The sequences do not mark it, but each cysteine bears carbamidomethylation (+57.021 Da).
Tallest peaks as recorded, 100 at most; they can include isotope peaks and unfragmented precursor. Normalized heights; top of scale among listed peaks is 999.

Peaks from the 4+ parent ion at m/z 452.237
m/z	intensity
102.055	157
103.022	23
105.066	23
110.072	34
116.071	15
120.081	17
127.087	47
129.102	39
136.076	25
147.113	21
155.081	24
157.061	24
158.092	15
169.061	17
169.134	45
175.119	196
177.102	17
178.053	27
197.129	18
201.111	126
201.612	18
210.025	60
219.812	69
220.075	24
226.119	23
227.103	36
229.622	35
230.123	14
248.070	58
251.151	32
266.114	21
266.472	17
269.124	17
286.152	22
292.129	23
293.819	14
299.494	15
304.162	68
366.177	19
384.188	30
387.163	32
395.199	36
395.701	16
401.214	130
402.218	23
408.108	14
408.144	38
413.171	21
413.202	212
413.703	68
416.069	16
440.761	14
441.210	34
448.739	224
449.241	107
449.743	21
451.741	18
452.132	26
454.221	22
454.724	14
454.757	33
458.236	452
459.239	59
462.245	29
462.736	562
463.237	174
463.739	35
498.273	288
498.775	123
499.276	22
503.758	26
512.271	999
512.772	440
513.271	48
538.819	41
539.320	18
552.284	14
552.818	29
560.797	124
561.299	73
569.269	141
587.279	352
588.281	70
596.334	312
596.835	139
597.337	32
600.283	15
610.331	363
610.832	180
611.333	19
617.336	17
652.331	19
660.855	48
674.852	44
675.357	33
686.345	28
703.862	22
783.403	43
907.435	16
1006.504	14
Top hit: DRDGRPQVVPVEGPER
ID confidence: confident
Formula: C75H124N26O26; Theoretical neutral mass: 1804.9180 Da; Intensity explained: 71%; Bonds covered: 11 of 15; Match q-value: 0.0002; Protein match: Tenascin-X (TNXB, P22105); Organism: Homo sapiens; Precursor neutral mass: 1804.919 Da; Order taken from the database: D1-D3, G4-R5, P6-Q7
Ions assigned:
175.12: y1 +R
304.16: y2 +E
401.21: y3 +P
201.11: y3++
458.24: y4 +G
229.62: y4++
587.28: y5 +E
686.35: y6 +V
783.40: y7 +P
387.16: b3 +DRD
600.28: b5 +GR
413.20: b7++ +PQ
462.74: b8++ +V
512.27: b9++ +V
560.80: b10++ +P
610.33: b11++ +V
674.85: b12++ +E
158.09: y1-NH3
286.15: y2-H2O
384.19: y3-NH3
441.21: y4-NH3
569.27: y5-H2O
292.13: b5-NH3++
907.44: b8-NH3
454.22: b8-NH3++
1006.50: b9-NH3
503.76: b9-NH3++
552.28: b10-NH3++
127.09: internal-GP-CO
155.08: internal-GP
169.13: internal-VP-CO
197.13: internal-VP
226.12: internal-PQ
227.10: internal-PE
102.06: immonium E
201.61: y3++ isotope
230.12: y4++ isotope
402.22: y3 isotope
413.70: b7++ isotope
454.72: b8-NH3++ isotope
459.24: y4 isotope
463.24: b8++ isotope
463.74: b8++ 2nd isotope
512.77: b9++ isotope
513.27: b9++ 2nd isotope
561.30: b10++ isotope
588.28: y5 isotope
610.83: b11++ isotope
611.33: b11++ 2nd isotope
675.36: b12++ isotope

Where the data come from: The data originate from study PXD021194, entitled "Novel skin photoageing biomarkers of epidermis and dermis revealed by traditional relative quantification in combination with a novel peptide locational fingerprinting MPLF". The biological source of the sample is Homo sapiens. enzyme=trypsin. The instrument in this experiment was Q Exactive.